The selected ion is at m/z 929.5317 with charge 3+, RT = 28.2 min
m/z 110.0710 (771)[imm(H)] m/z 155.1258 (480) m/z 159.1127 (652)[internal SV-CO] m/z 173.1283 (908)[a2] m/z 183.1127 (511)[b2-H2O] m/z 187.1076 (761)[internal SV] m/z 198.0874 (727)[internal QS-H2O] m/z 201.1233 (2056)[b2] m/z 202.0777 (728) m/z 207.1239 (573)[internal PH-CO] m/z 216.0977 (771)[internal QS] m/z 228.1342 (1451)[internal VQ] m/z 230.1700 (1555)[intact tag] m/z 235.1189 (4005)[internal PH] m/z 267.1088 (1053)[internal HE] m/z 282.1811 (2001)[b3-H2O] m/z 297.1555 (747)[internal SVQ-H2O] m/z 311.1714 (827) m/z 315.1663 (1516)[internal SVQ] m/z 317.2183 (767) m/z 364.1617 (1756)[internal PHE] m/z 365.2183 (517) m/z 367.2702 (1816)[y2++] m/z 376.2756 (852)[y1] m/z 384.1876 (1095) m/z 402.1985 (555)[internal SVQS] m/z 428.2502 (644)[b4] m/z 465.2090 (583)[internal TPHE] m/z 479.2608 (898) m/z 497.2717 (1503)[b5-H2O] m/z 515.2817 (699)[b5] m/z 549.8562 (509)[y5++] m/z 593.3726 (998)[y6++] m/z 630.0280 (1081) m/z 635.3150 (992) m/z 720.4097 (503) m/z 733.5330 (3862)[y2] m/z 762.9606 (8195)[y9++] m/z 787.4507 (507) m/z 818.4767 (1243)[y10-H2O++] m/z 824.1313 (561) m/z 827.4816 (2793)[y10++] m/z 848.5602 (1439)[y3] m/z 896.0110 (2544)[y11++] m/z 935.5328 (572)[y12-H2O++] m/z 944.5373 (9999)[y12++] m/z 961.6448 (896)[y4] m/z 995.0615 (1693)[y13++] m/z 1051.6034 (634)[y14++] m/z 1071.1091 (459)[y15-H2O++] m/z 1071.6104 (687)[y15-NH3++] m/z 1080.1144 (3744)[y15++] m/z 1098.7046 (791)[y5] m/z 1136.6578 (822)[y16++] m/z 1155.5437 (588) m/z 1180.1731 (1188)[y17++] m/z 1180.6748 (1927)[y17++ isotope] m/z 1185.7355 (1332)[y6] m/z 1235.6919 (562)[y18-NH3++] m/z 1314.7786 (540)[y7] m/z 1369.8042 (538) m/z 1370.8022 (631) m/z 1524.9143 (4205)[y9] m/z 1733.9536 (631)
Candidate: ISVQSIGLTPHEPLESHIDK(tmt)K(tmt)
Assignment confidence: 99%
PTMs: a TMT 6/10/11-plex tag on K20 and a TMT 6/10/11-plex tag on K21; Theoretical neutral mass: 2785.5744 Da; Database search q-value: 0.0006; Protein: Ribosome-associated translation inhibitor RaiA (EU348_02205, A0A411DI38); Residues: 3-23; Observed mass: 2785.573 Da; Residues whose order the peaks leave open: I1-S2, V3-Q4, P13-L14

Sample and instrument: Source organism: Chryseobacterium sp. P567. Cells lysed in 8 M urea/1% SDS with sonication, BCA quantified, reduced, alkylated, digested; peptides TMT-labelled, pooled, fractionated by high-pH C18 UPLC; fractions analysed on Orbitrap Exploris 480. Experimental condition: strain: WX1; material: cells; time: 24 h; medium: doxycycline degradation medium. Proteolysis was carried out with trypsin. The mass spectrometer used was Orbitrap Exploris 480, with HCD as the fragmentation method.